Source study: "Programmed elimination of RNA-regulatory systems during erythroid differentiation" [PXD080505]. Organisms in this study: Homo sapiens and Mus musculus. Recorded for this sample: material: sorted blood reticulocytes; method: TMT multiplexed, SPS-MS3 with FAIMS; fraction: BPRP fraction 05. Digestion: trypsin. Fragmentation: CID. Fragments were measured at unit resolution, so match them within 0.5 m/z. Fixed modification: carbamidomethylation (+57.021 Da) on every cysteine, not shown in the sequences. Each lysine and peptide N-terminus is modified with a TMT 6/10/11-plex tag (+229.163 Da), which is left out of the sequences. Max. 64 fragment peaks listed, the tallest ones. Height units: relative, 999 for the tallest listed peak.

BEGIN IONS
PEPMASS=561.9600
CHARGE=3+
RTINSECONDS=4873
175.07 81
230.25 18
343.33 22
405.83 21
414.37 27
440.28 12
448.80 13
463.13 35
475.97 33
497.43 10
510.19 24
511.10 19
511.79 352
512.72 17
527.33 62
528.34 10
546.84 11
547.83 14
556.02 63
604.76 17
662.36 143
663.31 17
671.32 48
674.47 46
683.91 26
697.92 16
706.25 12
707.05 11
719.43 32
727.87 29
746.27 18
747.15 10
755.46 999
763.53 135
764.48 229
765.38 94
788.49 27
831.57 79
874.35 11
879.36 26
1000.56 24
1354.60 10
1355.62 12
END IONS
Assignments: none made
ID: no peptide assigned
Measured neutral mass: 1682.858 Da